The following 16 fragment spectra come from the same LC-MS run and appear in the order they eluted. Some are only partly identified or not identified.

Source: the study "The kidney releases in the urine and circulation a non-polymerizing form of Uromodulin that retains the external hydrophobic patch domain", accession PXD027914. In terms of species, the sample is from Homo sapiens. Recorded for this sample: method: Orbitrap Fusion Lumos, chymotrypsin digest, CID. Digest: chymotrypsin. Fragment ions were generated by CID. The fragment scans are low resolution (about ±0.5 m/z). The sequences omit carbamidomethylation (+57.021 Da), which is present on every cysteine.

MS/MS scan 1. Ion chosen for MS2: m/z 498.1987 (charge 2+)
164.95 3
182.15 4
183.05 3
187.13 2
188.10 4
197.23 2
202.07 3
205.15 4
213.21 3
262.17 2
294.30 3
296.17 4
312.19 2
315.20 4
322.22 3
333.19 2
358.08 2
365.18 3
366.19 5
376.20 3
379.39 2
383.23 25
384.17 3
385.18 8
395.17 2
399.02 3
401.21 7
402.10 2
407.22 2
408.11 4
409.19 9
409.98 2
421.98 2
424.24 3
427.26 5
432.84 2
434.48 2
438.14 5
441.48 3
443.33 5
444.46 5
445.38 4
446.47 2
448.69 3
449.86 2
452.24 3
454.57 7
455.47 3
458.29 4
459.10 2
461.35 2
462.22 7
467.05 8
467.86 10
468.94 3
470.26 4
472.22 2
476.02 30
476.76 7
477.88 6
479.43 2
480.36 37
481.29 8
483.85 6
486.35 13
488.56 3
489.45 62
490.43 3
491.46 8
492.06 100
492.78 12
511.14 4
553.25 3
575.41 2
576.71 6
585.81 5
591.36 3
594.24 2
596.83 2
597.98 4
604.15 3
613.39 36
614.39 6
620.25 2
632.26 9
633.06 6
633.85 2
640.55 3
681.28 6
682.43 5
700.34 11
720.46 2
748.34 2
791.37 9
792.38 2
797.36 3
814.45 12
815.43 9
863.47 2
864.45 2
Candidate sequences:
- CSKEDGGGW	outside chance
Peak labels: y1 at 205.15, y2 at 262.17, y8-18(2+) at 409.19, prec-18(2+) at 489.45, y7 at 748.34, b8 at 791.37, b8 M+1 at 792.38

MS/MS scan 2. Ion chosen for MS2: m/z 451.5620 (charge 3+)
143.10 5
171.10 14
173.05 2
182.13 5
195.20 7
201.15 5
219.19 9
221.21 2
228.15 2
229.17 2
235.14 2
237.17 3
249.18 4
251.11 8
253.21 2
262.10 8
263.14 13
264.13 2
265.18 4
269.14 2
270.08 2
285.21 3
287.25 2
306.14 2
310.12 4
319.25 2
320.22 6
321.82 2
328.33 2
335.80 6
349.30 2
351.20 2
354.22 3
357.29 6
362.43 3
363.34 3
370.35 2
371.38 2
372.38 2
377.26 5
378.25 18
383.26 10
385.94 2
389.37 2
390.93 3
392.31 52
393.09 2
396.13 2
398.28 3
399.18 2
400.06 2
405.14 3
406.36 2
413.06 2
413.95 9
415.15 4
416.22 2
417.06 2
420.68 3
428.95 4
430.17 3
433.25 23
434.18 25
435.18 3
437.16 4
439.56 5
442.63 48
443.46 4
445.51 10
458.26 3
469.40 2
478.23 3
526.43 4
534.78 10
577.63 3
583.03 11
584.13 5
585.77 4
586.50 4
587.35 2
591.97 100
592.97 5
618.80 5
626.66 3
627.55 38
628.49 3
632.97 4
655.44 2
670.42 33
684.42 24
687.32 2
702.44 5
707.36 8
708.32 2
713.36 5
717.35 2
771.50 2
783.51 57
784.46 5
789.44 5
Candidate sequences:
- VANIKQ[+0.9840]DGSEKY	probable
Peak labels: b2 at 171.10, y1 at 182.13, b3 at 285.21, y2 at 310.12, b4 at 398.28, y7(2+) or b8(2+) at 413.95, prec-18(3+) at 445.51, y9(2+) at 534.78, y10-18(2+) or y5 at 583.03, y10(2+) at 591.97, y11(2+) at 627.55, b6 at 655.44

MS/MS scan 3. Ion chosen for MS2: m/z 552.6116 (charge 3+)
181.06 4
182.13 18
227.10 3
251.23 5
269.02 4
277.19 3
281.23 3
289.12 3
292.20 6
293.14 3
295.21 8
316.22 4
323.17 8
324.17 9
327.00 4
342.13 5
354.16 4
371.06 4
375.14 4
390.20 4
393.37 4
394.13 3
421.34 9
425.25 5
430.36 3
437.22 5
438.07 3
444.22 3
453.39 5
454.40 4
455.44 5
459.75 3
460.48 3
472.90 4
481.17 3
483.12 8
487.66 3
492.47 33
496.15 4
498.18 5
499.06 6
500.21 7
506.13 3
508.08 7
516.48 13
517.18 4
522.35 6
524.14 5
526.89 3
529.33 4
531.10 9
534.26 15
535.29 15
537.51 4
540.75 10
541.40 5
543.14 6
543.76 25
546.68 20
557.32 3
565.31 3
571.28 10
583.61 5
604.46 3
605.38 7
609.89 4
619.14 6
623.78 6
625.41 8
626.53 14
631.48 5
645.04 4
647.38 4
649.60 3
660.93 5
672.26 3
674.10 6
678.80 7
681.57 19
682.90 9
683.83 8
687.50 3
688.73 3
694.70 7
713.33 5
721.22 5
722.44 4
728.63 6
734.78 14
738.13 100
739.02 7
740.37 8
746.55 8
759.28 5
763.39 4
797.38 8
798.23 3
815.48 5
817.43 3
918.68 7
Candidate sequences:
- TVRITCQGDSLRSY	secure
Peak labels: y1 at 182.13, b7-18(2+) at 421.34, y3 at 425.25, b13(3+) at 492.47, b9(2+) at 516.48, y9-18(2+) at 534.26, prec-18(3+) at 546.68, b5 at 571.28, y5 at 625.41, b13(2+) at 738.13, y6 at 740.37, y7 at 797.38, y7 M+1 at 798.23

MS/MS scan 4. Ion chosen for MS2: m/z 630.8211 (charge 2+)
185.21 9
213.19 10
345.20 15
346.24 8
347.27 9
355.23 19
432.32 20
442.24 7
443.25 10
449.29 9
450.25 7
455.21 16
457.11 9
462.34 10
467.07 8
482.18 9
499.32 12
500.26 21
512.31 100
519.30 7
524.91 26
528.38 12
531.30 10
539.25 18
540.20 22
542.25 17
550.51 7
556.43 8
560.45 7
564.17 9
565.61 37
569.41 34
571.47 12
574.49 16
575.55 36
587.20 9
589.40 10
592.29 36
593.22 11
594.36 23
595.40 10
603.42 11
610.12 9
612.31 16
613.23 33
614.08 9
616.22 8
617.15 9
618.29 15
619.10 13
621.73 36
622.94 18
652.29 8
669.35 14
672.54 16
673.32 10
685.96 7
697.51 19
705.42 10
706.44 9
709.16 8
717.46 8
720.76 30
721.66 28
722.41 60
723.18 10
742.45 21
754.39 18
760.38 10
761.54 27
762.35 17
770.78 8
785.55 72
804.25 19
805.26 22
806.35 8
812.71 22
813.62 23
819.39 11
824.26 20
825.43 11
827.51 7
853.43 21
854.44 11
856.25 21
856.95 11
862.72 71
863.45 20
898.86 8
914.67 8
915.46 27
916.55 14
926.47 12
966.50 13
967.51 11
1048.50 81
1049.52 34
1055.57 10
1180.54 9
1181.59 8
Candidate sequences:
- LVGGDNLCSGRL	secure
Peak labels: a2 at 185.21, b2 at 213.19, y3 at 345.20, y4 at 432.32, b5 at 442.24, y10(2+) at 524.91, b6-17 at 539.25, b6 at 556.43, b11(2+) or y11-18(2+) at 565.61, y5 at 592.29, y5 M+1 at 593.22, prec-18(2+) at 621.73, b7-17 at 652.29, b7 at 669.35, y6 at 705.42, y7 at 819.39, y10 at 1048.50, y10 M+1 at 1049.52

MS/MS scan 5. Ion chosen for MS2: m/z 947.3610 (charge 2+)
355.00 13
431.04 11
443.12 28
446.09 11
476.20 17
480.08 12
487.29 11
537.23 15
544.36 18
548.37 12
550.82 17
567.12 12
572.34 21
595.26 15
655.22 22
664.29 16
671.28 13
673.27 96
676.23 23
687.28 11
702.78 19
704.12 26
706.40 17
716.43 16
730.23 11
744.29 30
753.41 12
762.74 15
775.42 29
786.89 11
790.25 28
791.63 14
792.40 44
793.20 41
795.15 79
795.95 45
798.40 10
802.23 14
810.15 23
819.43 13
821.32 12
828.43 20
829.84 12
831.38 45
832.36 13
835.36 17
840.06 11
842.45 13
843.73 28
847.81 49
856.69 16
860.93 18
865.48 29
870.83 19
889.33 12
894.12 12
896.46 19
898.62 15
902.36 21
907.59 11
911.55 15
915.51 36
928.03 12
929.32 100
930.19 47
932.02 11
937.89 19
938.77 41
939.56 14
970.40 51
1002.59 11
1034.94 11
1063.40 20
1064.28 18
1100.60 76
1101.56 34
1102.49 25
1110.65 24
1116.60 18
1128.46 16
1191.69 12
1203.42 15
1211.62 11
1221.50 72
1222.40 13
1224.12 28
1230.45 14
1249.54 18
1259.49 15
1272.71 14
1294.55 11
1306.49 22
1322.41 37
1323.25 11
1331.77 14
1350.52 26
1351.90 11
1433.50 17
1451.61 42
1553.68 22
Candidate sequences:
- TQSNICDEDSATETCY	secure
Peak labels: y3 at 443.12, b5 at 544.36, y4 at 572.34, y5-18 at 655.22, y5 at 673.27, b6-17 at 687.28, y6 at 744.29, b7-17 at 802.23, b7 at 819.43, y7 at 831.38, y7 M+1 at 832.36, prec-18(2+) at 938.77, b9 at 1063.40, b11-18 at 1203.42, b11 at 1221.50, b11 M+1 at 1222.40, b12 at 1322.41, b12 M+1 at 1323.25, y11 at 1350.52, b13-18 at 1433.50, b13 at 1451.61

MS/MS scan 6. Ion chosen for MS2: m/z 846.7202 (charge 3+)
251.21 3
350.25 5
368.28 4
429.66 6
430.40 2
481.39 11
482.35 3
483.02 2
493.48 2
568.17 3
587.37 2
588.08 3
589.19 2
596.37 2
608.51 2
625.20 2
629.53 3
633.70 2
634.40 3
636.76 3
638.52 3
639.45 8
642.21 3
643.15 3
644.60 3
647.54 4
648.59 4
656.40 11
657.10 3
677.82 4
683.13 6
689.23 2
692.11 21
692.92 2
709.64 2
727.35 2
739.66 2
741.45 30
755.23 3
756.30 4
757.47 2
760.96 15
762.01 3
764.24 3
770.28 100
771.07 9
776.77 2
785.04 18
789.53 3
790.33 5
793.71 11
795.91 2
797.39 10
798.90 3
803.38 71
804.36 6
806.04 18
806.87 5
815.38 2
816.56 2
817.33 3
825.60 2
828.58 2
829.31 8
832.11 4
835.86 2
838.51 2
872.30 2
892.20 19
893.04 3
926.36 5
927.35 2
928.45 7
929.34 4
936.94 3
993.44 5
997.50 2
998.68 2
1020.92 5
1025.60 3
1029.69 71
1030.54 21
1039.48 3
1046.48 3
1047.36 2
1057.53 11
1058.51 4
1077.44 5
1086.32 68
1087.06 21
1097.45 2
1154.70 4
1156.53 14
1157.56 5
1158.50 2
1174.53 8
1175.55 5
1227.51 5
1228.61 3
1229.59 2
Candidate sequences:
- AN[+0.9840]CSVRQQTQHAVEGDCDIHVL	uncertain
- ANCSVRQ[+0.9840]QTQHAVEGDCDIHVL	outside chance
- ANCSVRQQ[+0.9840]TQHAVEGDCDIHVL	outside chance
The site of the modification is ambiguous.
Peak labels for the leading candidate: y3-18 at 350.25, y3 at 368.28, y4 at 481.39, y4 M+1 at 482.35, y5 at 596.37, b11(2+) at 656.40, b12(2+) at 692.11, b13(2+) at 741.45, y6 at 756.30, y6 M+1 at 757.47, b20(3+) at 770.28, y20(3+) at 785.04, b21(3+) at 803.38, b14(2+) at 806.04, b7 at 817.33, b16(2+) at 892.20, b18(2+) at 1029.69, y9-18 at 1039.48, b9 at 1046.48, b9 M+1 at 1047.36, y9 at 1057.53, y9 M+1 at 1058.51, b19(2+) at 1086.32, y10 at 1156.53, b10 at 1174.53, b10 M+1 at 1175.55, y11 at 1227.51, y11 M+1 at 1228.61

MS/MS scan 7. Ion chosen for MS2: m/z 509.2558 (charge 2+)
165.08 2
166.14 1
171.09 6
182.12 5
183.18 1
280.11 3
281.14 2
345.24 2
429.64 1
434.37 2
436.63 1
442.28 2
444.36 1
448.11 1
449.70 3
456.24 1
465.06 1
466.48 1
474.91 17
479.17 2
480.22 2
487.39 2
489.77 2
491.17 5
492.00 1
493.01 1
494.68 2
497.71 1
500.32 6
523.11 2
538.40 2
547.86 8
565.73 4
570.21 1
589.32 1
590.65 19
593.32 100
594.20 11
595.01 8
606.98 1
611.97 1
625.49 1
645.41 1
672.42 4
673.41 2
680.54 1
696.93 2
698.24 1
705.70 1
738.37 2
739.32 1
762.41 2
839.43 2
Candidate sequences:
- GVVGPQSITC	probable
Peak labels: y2 at 280.11, prec-18(2+) at 500.32, b8 at 738.37, b8 M+1 at 739.32

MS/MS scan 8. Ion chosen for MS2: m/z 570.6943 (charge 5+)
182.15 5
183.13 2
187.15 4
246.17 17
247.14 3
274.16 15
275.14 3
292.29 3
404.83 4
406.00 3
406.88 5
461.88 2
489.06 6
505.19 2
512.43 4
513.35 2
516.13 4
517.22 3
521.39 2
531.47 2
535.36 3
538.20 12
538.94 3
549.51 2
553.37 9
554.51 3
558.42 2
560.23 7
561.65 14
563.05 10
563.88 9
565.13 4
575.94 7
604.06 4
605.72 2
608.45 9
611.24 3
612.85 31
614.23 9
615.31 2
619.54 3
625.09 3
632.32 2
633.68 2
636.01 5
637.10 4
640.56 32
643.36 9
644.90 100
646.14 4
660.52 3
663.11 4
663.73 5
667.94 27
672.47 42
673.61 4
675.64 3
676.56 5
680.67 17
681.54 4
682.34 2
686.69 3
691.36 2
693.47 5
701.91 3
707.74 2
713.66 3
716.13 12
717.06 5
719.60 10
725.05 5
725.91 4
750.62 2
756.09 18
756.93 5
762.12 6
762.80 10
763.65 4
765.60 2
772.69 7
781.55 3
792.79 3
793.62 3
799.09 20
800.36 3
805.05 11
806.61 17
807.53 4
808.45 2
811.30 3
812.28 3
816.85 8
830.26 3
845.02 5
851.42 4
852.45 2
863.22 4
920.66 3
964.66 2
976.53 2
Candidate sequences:
- SWKYKN[+0.9840]NSDISSTRGFPSVLRGGKY with an M+1 precursor	favoured
- SWKYKNN[+0.9840]SDISSTRGFPSVLRGGKY with an M+1 precursor	outside chance
Peak labels for the leading candidate: y1 at 182.15, a2 at 246.17, b2 at 274.16, y15(3+) at 538.20, b9(2+) at 563.05, y17(3+) at 614.23, y18(3+) at 643.36, y14(2+) at 762.80, y15(2+) at 806.61, y22(3+) at 816.85

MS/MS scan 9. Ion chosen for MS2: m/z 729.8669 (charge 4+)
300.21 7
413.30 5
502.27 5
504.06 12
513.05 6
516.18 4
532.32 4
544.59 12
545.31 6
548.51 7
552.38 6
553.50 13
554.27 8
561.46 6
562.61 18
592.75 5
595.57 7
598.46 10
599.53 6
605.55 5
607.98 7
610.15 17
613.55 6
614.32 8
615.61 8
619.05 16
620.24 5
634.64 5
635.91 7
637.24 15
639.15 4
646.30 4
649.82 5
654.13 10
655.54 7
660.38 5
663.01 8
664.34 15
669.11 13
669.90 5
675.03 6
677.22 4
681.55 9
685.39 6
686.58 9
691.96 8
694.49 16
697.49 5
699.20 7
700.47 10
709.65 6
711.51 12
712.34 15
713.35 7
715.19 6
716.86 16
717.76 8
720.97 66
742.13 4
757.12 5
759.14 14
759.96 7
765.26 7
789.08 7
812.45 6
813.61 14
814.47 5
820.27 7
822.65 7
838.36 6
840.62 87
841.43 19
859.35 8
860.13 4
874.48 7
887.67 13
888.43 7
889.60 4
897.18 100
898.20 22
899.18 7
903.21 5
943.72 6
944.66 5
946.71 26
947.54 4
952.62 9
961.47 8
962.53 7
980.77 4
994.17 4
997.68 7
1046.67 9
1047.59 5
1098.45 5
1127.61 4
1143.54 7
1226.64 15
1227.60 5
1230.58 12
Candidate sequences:
- QQRPGSAPTTVIYEDNQRPSGVPDRF with an M+1 precursor	probable
Peak labels: b3 at 413.30, b11(2+) at 562.61, y15(3+) at 598.46, b12(2+) at 619.05, b6-17 or y11(2+) at 637.24, b18(3+) at 681.55, y12(2+) at 694.49, b13(2+) at 700.47, y13(2+) at 759.14, b15-18(2+) at 813.61, y14(2+) at 840.62, y8 at 874.48, y15(2+) at 897.18, y16(2+) at 946.71

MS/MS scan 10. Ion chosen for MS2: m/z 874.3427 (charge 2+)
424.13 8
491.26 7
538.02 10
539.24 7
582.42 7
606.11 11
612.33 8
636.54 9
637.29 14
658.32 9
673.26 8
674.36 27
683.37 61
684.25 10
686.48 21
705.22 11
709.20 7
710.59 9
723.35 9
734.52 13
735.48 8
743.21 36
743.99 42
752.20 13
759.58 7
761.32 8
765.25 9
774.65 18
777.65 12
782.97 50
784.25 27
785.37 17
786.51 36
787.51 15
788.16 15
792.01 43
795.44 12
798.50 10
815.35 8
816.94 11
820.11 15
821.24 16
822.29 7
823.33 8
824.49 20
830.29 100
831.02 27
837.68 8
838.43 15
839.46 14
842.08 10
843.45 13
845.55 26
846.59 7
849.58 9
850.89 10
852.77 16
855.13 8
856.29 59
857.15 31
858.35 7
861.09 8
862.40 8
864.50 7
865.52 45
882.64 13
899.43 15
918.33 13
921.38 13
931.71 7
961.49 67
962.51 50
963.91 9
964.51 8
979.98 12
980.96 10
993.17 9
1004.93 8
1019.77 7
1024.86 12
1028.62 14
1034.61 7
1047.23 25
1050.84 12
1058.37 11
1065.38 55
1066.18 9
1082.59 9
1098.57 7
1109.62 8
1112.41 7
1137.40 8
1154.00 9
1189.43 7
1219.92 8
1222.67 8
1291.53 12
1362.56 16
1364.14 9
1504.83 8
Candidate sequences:
- N[+0.9840]KSDNCEDTPEAGYF	favoured
- NKSDN[+0.9840]CEDTPEAGYF	outside chance
The site of the modification is ambiguous.
Peak labels for the leading candidate: y6 at 683.37, y6 M+1 at 684.25, y7 at 784.25, y7 M+1 at 785.37, b14(2+) at 792.01, y14(2+) at 816.94, prec-18(2+) at 865.52, y8 at 899.43, b8 at 964.51, y9 at 1028.62, b9 at 1065.38, b9 M+1 at 1066.18, b11 at 1291.53, b12 at 1362.56

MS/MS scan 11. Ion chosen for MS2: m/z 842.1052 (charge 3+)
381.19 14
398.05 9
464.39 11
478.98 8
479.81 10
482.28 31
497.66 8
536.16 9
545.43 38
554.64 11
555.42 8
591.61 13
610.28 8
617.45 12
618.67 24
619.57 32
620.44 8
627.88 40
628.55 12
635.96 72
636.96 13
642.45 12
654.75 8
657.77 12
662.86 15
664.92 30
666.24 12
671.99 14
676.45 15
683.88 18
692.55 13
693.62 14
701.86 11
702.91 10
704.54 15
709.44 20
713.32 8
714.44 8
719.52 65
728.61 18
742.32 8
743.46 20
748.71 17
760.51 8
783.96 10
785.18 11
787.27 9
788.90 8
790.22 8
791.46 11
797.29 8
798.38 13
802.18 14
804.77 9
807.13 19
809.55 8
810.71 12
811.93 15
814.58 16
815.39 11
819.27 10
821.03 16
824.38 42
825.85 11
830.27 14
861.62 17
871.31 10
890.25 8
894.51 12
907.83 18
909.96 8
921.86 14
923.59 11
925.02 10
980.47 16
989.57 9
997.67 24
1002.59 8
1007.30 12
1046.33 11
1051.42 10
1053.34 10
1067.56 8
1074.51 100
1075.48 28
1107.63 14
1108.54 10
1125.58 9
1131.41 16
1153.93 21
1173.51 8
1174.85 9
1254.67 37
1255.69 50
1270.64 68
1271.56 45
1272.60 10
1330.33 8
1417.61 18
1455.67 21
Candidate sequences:
- GQPKANPTVTLFPPSSEELQANKA	probable
Peak labels: b5 at 482.28, b12(2+) at 627.88, y12(2+) at 635.96, b13(2+) or b7-17 at 676.45, y13(2+) at 709.44, b16(2+) at 811.93, y9 at 989.57, b19(2+) at 997.67, b11 at 1107.63, b11 M+1 at 1108.54, y11 at 1173.51, b12 at 1254.67, y12 at 1270.64, y12 M+1 at 1271.56, y13 at 1417.61

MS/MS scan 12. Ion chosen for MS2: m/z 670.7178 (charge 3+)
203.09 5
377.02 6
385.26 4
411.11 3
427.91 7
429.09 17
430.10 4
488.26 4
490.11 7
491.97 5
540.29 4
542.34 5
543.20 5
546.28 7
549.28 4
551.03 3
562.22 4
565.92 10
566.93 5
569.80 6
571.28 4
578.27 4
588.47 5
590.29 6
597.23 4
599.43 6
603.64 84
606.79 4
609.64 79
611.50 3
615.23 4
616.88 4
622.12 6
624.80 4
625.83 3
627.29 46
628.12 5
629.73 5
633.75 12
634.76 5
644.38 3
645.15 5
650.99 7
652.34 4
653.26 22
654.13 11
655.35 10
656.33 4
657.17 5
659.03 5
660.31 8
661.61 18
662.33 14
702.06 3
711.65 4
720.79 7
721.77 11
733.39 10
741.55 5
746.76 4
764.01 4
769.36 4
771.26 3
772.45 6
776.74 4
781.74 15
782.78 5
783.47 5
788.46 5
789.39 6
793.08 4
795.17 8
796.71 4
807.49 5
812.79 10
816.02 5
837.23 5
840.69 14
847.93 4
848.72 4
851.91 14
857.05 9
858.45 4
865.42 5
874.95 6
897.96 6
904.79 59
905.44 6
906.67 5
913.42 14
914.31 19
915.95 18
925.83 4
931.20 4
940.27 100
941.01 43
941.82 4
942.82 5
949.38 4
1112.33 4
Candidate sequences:
- ALPVSVADGRISVAQGASKAL	probable
Peak labels: y2 at 203.09, y6 at 546.28, b19(3+) at 603.64, y19(3+) at 609.64, b20(3+) at 627.29, b13(2+) at 633.75, b14-18(2+) or b14-17(2+) at 660.31, b15(2+) at 733.39, b18(2+) at 840.69, b19(2+) at 904.79, y19(2+) or y10-18 at 913.42, b20(2+) at 940.27

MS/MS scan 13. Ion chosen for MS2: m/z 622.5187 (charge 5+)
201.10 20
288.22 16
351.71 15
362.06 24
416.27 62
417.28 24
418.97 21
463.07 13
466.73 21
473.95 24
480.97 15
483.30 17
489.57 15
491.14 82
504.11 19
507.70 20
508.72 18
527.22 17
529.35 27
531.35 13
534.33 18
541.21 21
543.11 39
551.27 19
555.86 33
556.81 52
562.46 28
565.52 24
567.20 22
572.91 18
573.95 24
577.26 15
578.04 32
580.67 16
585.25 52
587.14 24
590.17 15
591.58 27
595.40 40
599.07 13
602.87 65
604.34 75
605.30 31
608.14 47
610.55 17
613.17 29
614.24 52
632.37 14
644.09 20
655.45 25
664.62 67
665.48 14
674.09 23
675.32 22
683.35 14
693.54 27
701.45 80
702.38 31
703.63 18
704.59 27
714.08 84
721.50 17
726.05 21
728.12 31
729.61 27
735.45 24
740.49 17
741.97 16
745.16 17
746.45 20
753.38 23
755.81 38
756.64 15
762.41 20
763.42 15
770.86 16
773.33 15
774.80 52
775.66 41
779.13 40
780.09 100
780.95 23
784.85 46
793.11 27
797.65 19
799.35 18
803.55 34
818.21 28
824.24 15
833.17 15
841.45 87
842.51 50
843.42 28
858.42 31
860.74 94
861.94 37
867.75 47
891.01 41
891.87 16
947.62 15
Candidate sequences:
- AQVCHPKPGDEDFSIVLEKNAAGDLQRL with an M+1 precursor	secure
Peak labels: y2 at 288.22, y3 at 416.27, y3 M+1 at 417.28, y4 at 529.35, y6 at 701.45, y6 M+1 at 702.38, b14(2+) at 784.85, b15(2+) at 841.45, b24(3+) at 860.74, b16(2+) at 891.01, b17(2+) at 947.62

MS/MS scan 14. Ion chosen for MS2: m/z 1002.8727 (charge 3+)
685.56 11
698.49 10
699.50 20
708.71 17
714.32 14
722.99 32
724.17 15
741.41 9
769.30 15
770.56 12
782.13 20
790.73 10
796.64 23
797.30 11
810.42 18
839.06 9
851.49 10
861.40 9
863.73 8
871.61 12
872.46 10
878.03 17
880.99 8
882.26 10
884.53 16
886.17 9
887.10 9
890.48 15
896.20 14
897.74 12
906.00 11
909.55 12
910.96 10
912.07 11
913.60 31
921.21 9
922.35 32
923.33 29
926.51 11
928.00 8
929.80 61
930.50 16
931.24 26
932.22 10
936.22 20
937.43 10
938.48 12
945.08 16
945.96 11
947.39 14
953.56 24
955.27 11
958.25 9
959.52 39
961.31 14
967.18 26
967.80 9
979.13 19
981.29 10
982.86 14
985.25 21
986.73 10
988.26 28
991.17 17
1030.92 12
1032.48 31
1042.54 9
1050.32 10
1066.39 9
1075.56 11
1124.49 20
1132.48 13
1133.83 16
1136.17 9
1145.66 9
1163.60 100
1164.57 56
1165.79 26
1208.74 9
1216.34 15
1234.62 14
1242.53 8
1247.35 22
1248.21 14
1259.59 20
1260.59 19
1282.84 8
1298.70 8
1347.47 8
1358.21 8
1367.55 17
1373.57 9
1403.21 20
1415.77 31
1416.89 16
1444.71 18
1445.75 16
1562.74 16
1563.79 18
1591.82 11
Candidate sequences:
- TLVTVSSASTKGPSVFPLAPSSKSTSGGTAAL	secure
Peak labels: y16(2+) at 722.99, b8-18 at 741.41, b16(2+) at 782.13, y17(2+) at 796.64, b19-18(2+) at 913.60, b19(2+) at 922.35, b10 at 947.39, b31(3+) at 959.52, y12 at 1066.39, b11 at 1075.56, b12 at 1132.48, y13 at 1163.60, y13 M+1 at 1164.57, b25(2+) at 1216.34, y14 at 1234.62, y27(2+) at 1247.35, b14-18 at 1298.70, y29(2+) or y15 at 1347.47, b15 at 1415.77, b15 M+1 at 1416.89, y16 at 1444.71, y16 M+1 at 1445.75, b16 at 1562.74, b16 M+1 at 1563.79, y17 at 1591.82

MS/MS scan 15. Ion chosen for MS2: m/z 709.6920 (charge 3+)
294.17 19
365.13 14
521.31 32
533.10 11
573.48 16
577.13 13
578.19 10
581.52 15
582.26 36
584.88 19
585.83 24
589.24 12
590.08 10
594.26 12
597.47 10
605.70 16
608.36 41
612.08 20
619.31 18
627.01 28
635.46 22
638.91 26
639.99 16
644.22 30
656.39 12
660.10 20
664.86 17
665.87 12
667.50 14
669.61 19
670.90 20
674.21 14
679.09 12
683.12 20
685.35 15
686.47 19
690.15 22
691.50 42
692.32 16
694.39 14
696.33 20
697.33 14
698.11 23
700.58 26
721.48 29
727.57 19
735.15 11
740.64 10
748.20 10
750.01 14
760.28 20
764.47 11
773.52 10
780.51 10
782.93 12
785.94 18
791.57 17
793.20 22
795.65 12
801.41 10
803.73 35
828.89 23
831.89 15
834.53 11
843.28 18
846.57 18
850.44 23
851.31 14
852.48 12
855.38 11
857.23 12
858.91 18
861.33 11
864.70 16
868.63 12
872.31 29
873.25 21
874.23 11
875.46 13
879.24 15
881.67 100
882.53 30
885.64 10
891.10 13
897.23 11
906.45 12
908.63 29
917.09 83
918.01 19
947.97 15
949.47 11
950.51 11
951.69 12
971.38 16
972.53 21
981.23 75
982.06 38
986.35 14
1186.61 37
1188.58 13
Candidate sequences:
- NAESNGSYLQLVEISRAQF with an M+1 precursor	secure
Peak labels: y2 at 294.17, y3 at 365.13, y4 at 521.31, y5 at 608.36, b12(2+) at 638.91, y6 at 721.48, b15(2+) at 803.73, y7 at 850.44, y7 M+1 at 851.31, b16(2+) at 881.67, y16(2+) at 906.45, b17(2+) at 917.09, y8 at 949.47, b18(2+) at 981.23

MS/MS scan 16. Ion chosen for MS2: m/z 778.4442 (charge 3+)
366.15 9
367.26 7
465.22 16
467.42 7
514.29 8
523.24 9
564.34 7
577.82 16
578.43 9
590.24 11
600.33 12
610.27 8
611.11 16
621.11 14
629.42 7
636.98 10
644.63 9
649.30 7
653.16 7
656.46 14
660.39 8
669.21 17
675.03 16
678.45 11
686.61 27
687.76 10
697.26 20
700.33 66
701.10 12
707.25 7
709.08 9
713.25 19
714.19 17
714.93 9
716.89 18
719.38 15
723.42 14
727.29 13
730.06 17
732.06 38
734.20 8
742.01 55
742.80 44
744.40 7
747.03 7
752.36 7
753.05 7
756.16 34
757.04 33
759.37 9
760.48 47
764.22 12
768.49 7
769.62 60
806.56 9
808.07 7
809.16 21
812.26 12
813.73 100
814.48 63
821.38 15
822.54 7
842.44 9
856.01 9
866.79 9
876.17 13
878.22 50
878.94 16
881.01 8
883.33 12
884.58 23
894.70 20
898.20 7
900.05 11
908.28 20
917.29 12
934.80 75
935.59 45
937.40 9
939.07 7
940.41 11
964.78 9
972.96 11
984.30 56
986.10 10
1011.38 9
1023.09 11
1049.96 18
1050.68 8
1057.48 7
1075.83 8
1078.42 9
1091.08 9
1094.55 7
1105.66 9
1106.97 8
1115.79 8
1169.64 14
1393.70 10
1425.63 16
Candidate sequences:
- SFMVLQDIPVGDLKPAIVKVY with an M+1 precursor	probable
Peak labels: b3 at 366.15, b4 at 465.22, y10-18(2+) at 564.34, b5 at 578.43, y13(2+) or y19(3+) at 700.33, y14(2+) at 756.16, y15(2+) at 813.73, b7 at 821.38, b7 M+1 at 822.54, y16(2+) at 878.22, y17(2+) at 934.80, y18(2+) at 984.30, y19(2+) at 1049.96